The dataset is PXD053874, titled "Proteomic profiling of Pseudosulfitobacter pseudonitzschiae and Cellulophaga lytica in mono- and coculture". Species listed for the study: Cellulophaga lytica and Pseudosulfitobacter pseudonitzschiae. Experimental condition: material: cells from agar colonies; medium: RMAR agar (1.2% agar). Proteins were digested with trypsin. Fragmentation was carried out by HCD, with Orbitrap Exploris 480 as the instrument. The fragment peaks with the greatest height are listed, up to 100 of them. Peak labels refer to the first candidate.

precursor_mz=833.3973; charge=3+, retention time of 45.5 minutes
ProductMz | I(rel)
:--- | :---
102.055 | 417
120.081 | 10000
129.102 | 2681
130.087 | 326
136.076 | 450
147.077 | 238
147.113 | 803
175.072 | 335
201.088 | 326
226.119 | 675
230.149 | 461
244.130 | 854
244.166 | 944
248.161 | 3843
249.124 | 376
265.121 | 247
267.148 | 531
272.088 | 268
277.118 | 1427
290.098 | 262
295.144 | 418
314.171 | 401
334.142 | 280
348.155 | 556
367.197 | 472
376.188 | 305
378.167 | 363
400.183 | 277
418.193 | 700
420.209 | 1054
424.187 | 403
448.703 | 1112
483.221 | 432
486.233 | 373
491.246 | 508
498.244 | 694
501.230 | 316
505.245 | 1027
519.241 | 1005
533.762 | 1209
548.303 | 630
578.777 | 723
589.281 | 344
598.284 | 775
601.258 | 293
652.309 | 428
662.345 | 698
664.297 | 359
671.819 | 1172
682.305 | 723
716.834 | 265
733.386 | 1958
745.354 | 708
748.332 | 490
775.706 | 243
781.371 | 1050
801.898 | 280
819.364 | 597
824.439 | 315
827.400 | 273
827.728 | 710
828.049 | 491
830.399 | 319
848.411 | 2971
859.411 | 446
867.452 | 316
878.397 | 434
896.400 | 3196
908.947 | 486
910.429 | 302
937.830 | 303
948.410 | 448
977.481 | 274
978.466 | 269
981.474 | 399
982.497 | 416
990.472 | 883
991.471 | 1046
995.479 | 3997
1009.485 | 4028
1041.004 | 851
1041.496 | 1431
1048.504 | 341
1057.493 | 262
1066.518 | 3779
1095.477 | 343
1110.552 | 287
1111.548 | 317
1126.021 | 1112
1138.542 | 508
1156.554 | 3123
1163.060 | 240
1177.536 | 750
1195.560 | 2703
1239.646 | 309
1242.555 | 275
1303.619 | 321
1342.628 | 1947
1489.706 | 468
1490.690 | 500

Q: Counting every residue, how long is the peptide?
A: Length: 22 residues.

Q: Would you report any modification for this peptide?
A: Negative.

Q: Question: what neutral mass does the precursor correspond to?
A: That works out to 2497.170 Da: (m/z − 1.00728) × 3.

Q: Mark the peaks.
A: 147.11 -> y1, 248.16 -> y2, 420.21 -> y4, 548.30 -> y5, 662.35 -> y6, 733.39 -> y7, 367.20 -> y7++, 848.41 -> y8, 995.48 -> y9, 498.24 -> y9++, 1066.52 -> y10, 533.76 -> y10++, 1195.56 -> y11, 598.28 -> y11++, 1342.63 -> y12, 671.82 -> y12++, 1489.71 -> y13, 745.35 -> y13++, 801.90 -> y14++, 859.41 -> y15++, 908.95 -> y16++, 990.47 -> y17++, 1041.00 -> y18++, 175.07 -> b2, 290.10 -> b3, 418.19 -> b4, 519.24 -> b5, 682.31 -> b6, 781.37 -> b7, 896.40 -> b8, 448.70 -> b8++, 1009.49 -> b9, 505.25 -> b9++, 1156.55 -> b10, 578.78 -> b10++, 1303.62 -> b11, 652.31 -> b11++, 716.83 -> b12++, 1126.02 -> b20++, 129.10 -> y1-H2O, 130.09 -> y1-NH3, 230.15 -> y2-H2O, 830.40 -> y8-H2O, 1048.50 -> y10-H2O, 589.28 -> y11-H2O++, 981.47 -> y17-H2O++, 272.09 -> b3-H2O, 400.18 -> b4-H2O, 201.09 -> b4-NH3++, 501.23 -> b5-H2O, 664.30 -> b6-H2O, 878.40 -> b8-H2O, 991.47 -> b9-H2O, 1138.54 -> b10-H2O, 147.08 -> a2, 491.25 -> a5, 827.40 -> precursor-H2O+++, 827.73 -> precursor-NH3+++, 244.13 -> DK internal, 249.12 -> FE-CO internal, 265.12 -> TY internal, 267.15 -> FF-CO internal, 277.12 -> FE internal, 295.14 -> FF internal, 334.14 -> AFD internal, 348.16 -> FEA internal, 376.19 -> DLF internal, 378.17 -> YVD internal, 424.19 -> FFE internal, 102.06 -> imm(E), 120.08 -> imm(F), 136.08 -> imm(Y), 1041.50 -> y18++ 13C

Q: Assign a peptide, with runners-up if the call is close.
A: SSDKTYVDLFFEAFDANKGDTK
Assignment confidence: 99%

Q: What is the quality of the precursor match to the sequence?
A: m/z calculated: 833.3956. Resulting error: +2.1 ppm.

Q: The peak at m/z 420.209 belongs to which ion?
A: The peak at m/z 420.209 comes from y4, that is, the last 4 residues (GDTK), charge 1+.

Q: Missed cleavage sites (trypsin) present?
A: 2, namely after K4 and K18.